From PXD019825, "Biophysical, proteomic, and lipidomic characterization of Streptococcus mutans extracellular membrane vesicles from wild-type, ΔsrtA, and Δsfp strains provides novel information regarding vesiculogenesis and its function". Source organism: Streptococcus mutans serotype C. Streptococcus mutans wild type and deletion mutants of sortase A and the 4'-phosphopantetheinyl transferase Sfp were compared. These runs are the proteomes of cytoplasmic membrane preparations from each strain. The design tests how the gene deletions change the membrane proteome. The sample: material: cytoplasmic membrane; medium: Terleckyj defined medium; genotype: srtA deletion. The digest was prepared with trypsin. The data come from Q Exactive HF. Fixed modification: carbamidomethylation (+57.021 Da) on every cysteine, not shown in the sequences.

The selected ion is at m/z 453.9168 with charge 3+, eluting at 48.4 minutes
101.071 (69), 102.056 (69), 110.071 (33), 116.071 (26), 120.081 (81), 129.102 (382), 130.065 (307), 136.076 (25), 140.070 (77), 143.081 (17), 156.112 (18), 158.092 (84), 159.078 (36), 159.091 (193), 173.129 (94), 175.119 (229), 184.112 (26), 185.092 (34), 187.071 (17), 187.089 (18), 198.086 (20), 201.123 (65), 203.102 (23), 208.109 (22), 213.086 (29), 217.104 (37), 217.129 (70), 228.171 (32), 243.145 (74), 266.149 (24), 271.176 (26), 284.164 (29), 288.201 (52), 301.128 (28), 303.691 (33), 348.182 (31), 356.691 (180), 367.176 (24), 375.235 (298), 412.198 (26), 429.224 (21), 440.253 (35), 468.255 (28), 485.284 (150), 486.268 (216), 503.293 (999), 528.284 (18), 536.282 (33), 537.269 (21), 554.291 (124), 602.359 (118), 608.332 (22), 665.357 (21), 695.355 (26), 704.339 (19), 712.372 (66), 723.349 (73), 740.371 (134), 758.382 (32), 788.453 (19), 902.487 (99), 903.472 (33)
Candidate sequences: {"ETVKNWVQSIR": 0.85}
Share of listed intensity explained: 63%
Cleavages seen: 7 of 10
Observed mass: 1358.729 Da
Order not fixed by the main ion series: E1-K4
Peak identities:
y1+ +R: 175.119
y2+ +I: 288.201
y3+ +S: 375.235
y4+ +Q: 503.293
y5+ +V: 602.359
y6+ +W: 788.453
y7+ +N: 902.487
b6+: 758.382
b7++ +V: 429.224
y1-NH3+: 158.092
y2-NH3+: 271.176
y4-H2O+: 485.284
y4-NH3+: 486.268
y4-H2O++: 243.145
b2-H2O+: 213.086
b4-H2O+: 440.253
b5-H2O+: 554.291
b6-H2O+: 740.371
a1+: 102.056
a2+: 203.102
internal TV-CO: 173.129
internal TV: 201.123
internal VK: 228.171
internal NW: 301.128
imm Q: 101.071
imm W: 159.091